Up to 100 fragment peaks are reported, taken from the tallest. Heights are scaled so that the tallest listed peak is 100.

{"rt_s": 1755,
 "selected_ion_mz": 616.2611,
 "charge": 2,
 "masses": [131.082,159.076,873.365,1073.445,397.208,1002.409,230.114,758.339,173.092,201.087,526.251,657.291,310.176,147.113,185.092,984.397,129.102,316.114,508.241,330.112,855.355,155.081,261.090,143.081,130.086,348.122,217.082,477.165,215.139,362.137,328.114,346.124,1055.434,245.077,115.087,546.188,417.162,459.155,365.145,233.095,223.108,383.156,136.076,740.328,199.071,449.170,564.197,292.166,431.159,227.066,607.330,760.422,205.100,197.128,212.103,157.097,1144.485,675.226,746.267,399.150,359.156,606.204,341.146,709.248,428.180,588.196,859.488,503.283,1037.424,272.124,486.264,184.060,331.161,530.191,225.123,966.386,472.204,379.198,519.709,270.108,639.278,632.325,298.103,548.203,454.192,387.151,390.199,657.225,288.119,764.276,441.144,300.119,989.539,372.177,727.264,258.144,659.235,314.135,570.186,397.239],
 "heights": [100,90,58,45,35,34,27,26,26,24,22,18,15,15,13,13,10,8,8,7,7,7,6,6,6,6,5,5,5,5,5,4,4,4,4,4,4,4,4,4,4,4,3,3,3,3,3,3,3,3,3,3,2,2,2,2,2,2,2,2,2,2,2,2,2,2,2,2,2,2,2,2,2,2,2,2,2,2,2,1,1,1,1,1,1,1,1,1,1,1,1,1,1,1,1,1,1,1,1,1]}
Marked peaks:
ion	m/z
y1 +K	147.11
y2 +Y	310.18
y5 +M(ox)EA	657.29
y6 +T	758.34
y7 +D	873.37
y8 +E	1002.41
y9 +A	1073.45
y10 +A	1144.49
b2 +SA	159.08
b3 +A	230.11
b4 +E	359.16
y1-18	129.10
y1-17	130.09
y2-18	292.17
y5-18	639.28
y6-18	740.33
y7-18	855.36
y7-18(2+)	428.18
y8-18	984.40
y9-18	1055.43
b3-18	212.10
b4-18	341.15
a2	131.08
a4	331.16
internal AA-28	115.09
internal AA	143.08
internal AE-28	173.09
internal DT-18	199.07
internal AE	201.09
internal DT	217.08
internal ED-18	227.07
internal ED	245.08
internal AAE	272.12
internal AED-18	298.10
internal AED	316.11
internal EDT-18	328.11
internal M(ox)EA-18	330.11
internal EDT	346.12
internal M(ox)EA	348.12
internal AAED	387.15
internal AEDT	417.16
internal TM(ox)EA	449.17
imm Y	136.08
Candidate sequences:
1. SAAEDTM(ox)EAYK, probability 0.99
Chemical formula: C50H78N12O22S | Calculated monoisotopic mass: 1230.5074 Da | Matched intensity: 75% | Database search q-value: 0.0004 | Residues the ladder does not order: M7-A9

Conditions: The proteins had been digested by trypsin. For these measurements the instrument was Orbitrap Fusion and fragmentation was done by HCD.